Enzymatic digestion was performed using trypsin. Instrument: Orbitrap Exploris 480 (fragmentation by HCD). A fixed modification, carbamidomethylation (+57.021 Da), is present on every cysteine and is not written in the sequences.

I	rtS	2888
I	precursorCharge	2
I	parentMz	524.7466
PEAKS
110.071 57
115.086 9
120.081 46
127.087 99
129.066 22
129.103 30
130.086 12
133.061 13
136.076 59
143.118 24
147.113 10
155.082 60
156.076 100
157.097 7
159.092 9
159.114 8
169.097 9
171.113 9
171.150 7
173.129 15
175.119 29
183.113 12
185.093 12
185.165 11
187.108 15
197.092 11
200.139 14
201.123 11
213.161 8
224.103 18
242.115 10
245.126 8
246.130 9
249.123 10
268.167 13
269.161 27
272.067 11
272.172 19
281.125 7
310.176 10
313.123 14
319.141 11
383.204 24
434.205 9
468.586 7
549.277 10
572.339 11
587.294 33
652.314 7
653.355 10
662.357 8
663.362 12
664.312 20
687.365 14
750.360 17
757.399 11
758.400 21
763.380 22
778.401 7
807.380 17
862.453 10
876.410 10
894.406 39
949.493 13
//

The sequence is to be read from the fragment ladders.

The precursor m/z of 524.7466 at charge 2+ translates to a neutral mass of 1047.479 Da.

The y series goes from the C-terminus, and its starting value is water plus a proton (19.018):
y1 156.076: +137.058 = H
y2 269.161: +113.085 = L/I
y3 383.204: +114.043 = N
y5 587.294: +204.090 = a gap that could be F + G
y6 750.360: +163.066 = Y
y7 807.380: +57.020 = G
y8 894.406: +87.026 = S
The gap from the last y ion to the whole peptide (MH+) is 154.08, which corresponds to a gap that could be G + P

The b series goes from the N-terminus, and its starting value is a proton (1.007):
b2 155.082: +154.075 = a gap that could be G + P
b3 242.115: +87.033 = S

Sequence with mass gaps: (154.075 Da)SGY(204.090 Da)NLH. L is written for L/I.

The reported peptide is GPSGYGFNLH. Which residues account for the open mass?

Gap 154.075 -> GP (154.074)
Gap 204.090 -> GF (204.090)
The peptide's calculated mass is 1047.477 Da.

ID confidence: very strong, 99%
Fragment matches:
- imm H, 110.071
- imm F, 120.081
- a2, 127.087
- imm Y, 136.076
- b2, 155.082
- y1, 156.076
- int(PS-CO), 157.097
- int(PS), 185.093
- b3-H2O, 224.103
- b3, 242.115
- y2, 269.161
- b4-H2O, 281.125
- int(GFN), 319.141
- y3, 383.204
- y5, 587.294
- y6, 750.360
- y7, 807.380
- y8, 894.406